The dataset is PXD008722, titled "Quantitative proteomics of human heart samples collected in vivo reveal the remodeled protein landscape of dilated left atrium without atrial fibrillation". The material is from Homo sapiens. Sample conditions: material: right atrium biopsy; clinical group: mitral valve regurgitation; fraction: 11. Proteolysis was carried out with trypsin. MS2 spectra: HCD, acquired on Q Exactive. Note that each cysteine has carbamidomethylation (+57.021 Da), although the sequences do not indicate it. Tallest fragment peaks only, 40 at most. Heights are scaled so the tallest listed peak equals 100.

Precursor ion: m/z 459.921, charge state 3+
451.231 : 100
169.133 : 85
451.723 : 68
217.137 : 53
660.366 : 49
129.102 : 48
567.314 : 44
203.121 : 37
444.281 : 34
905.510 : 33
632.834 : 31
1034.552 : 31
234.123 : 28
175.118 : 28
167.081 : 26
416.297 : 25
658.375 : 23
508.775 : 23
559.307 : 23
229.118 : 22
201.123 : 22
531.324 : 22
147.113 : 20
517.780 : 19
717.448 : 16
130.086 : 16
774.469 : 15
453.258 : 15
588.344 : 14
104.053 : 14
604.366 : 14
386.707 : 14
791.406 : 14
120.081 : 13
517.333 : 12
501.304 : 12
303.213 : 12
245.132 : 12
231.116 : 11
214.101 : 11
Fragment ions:
  217.137 a(2)
  129.102 y(1)-18
  567.314 y(9)^2
  905.510 y(7)
  632.834 y(10)^2
  1034.552 y(8)
  508.775 y(8)-18^2
  147.113 y(1)
  517.780 y(8)^2
  130.086 y(1)-17
  774.469 y(6)
  453.258 y(7)^2
  104.053 Imm-M
  517.333 y(4)
  245.132 b(2)
Best hit: LMVEMEKKLEK
Match confidence: 99%
Modifications: none
Elemental formula: C60H108N14O18S2
Explained intensity: 35%
Bonds covered: 7 of 10
Protein: Creatine kinase M-type (CKM, P06732)
Position in protein: 359-369
Protein's organism: Homo sapiens
Order taken from the database: E6-K7, K8-E10